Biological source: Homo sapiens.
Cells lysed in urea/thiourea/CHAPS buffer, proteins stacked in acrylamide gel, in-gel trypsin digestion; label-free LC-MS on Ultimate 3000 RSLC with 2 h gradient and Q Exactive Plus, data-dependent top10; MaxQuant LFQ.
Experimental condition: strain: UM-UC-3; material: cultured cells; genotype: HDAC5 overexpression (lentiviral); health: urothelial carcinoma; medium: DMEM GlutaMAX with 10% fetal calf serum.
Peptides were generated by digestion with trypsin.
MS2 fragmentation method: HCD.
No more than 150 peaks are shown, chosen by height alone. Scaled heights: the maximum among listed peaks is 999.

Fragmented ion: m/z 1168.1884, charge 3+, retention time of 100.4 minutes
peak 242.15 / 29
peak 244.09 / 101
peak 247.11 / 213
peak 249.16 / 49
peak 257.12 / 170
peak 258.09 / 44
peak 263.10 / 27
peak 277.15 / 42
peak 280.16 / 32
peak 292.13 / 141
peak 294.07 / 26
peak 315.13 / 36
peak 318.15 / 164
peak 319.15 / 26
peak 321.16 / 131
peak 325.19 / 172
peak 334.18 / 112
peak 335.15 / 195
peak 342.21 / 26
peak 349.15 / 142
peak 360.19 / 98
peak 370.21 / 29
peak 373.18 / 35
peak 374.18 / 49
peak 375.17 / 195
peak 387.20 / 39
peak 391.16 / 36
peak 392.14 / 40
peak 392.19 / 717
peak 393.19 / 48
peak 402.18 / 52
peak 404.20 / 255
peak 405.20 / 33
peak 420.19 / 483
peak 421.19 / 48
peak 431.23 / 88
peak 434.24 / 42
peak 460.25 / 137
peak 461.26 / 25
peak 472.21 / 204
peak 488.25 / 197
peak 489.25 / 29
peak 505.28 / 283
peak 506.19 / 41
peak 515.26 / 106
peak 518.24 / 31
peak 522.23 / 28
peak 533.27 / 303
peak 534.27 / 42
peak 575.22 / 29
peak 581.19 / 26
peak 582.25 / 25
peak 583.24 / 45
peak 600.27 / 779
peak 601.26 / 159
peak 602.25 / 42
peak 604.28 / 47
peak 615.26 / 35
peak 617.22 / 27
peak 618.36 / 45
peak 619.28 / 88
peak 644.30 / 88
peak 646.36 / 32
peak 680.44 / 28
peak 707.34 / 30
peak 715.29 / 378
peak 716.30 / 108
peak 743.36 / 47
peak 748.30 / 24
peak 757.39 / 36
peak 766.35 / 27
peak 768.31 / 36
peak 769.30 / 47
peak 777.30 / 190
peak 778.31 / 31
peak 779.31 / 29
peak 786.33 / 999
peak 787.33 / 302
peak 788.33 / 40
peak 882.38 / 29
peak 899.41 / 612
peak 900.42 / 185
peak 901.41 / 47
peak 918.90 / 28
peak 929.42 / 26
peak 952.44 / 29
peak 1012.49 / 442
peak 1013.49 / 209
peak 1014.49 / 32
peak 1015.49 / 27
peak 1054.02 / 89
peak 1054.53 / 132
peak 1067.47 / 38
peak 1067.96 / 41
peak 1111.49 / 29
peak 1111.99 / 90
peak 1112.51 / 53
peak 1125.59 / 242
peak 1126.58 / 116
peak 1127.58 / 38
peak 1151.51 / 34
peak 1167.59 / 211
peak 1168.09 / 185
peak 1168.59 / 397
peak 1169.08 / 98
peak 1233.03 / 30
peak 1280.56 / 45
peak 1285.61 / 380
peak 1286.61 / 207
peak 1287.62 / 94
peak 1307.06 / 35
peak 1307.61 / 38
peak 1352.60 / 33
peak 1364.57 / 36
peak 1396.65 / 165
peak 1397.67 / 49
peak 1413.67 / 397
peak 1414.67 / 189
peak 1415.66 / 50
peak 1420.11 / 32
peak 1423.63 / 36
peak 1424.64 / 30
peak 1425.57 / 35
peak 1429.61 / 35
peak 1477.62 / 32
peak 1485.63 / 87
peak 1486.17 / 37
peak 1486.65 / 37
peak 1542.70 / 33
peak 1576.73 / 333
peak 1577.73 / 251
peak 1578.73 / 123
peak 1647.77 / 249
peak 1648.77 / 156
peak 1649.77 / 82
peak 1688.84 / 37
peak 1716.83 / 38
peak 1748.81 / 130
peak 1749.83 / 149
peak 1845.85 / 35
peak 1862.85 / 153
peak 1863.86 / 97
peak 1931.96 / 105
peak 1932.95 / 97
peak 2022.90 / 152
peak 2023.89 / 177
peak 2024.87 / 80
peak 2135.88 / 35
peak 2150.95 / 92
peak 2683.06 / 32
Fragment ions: 335.15: y_2; 472.21: y_3; 600.27: y_4; 715.29: y_5; 786.33: y_6; 899.41: y_7; 1012.49: y_8; 1125.59: y_9; 1285.61: y_10; 1413.67: y_11; 707.34: y_11^2; 1576.73: y_12; 1647.77: y_13; 1748.81: y_14; 1862.85: y_15; 2022.90: y_16; 2150.95: y_17; 1111.49: y_18^2; 1307.06: y_21^2; 1364.57: y_22^2; 1485.63: y_24^2; 257.12: b_4; 420.19: b_5; 533.27: b_6; 646.36: b_7; 1352.60: b_13; 582.25: y_4-H2O; 583.24: y_4-NH3; 292.13: y_4-NH3^2; 349.15: y_5-H2O^2; 768.31: y_6-H2O; 769.30: y_6-NH3; 882.38: y_7-NH3; 1396.65: y_11-NH3; 1845.85: y_15-NH3; 1067.47: y_17-NH3^2; 1420.11: y_23-H2O^2; 402.18: b_5-H2O; 515.26: b_6-H2O; 757.39: b_8-H2O; 392.19: a_5; 618.36: a_7; 244.09: int(DQ); 249.16: int(YI-CO); 263.10: int(DF); 277.15: int(YI); 315.13: int(ADQ); 334.18: int(GYI); 387.20: int(C[Carbamidomethyl]LL); 392.14: int(EDF); 393.19: a_5 13C; 421.19: b_5 13C; 716.30: y_5 13C; 787.33: y_6 13C; 788.33: y_6 13C2; 900.42: y_7 13C; 901.41: y_7 13C2; 1013.49: y_8 13C; 1014.49: y_8 13C2; 1015.49: y_8 13C3; 1286.61: y_10 13C; 1287.62: y_10 13C2; 1414.67: y_11 13C; 1415.66: y_11 13C2; 1577.73: y_12 13C; 1578.73: y_12 13C2; 1648.77: y_13 13C; 1649.77: y_13 13C2; 1749.83: y_14 13C; 1863.86: y_15 13C
Best hit: AGAGYILEDFN[Deamidated]EAQC[Carbamidomethyl]NTAYQC[Carbamidomethyl]LLIADQHC[Carbamidomethyl]R
Confidence in the match: favoured, 70%
Precursor neutral mass: 3501.543 Da